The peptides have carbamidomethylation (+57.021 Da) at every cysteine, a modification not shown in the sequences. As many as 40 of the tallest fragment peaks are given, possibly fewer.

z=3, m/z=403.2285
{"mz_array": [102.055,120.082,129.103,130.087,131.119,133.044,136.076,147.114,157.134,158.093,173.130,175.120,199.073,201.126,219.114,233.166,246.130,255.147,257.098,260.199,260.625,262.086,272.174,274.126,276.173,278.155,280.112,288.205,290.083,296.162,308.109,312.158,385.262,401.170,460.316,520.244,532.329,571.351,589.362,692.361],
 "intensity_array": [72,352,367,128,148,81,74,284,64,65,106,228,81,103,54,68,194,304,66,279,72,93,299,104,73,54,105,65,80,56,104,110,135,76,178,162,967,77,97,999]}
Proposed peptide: FKEDVESILK (confident)
Modifications: none; Formula: C55H90N12O18; Matched intensity: 30%; Bond coverage: 6 of 9; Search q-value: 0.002; Precursor neutral mass: 1206.664 Da; Residues the ladder does not order: F1-K2, E3-D4, S7-I8
Marked peaks: immonium E 102.055; immonium F 120.082; y1-H2O 129.103; y1-NH3 130.087; y1 147.114; y2 260.199; b4++ 260.625; b2 276.173; y4 460.316; b4 520.244; y5-H2O 571.351; y5 589.362

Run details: The protease used was trypsin. The fragmentation method was HCD, and the measurements were made on Orbitrap Fusion Lumos.